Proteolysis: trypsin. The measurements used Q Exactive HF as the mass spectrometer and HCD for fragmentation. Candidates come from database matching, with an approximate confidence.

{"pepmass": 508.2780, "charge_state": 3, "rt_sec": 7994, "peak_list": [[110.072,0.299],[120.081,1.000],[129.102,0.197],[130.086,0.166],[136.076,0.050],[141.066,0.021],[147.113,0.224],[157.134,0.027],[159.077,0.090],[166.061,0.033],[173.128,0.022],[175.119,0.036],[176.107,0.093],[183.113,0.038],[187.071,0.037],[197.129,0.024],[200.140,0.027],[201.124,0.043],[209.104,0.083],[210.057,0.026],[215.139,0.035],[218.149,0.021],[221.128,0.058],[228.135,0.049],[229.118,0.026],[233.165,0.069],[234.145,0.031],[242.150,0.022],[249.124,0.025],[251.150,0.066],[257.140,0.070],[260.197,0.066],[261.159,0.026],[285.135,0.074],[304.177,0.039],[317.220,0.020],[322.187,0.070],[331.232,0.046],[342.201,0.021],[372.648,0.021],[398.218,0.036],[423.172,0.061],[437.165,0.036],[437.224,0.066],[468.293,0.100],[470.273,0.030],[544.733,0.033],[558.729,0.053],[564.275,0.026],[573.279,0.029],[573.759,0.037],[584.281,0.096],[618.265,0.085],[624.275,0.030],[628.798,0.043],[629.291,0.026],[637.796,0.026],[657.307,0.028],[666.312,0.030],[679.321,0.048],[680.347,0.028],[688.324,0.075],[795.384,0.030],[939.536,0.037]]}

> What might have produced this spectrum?
1. DAIHFPNFIHALK [99%]

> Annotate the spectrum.
110.072 -> imm(H); 120.081 -> imm(F); 129.102 -> y1-H2O; 130.086 -> y1-NH3; 147.113 -> y1; 159.077 -> a2; 187.071 -> b2; 209.104 -> HA internal; 233.165 -> FI-CO internal; 251.150 -> IH internal; 257.140 -> HF-CO internal; 260.197 -> y2; 261.159 -> FI internal; 285.135 -> HF internal; 322.187 -> AIH internal; 331.232 -> y3; 398.218 -> IHF internal; 468.293 -> y4; 470.273 -> y8++; 584.281 -> b5; 680.347 -> b12-NH3++; 795.384 -> b7; 939.536 -> y8

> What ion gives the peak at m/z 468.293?
At m/z 468.293: y4, corresponding to the last 4 residues (HALK), charge 1+.

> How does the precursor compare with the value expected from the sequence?
The theoretical m/z is 508.2770, which gives an error of +1.9 ppm.

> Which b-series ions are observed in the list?
b2, b5 and b7.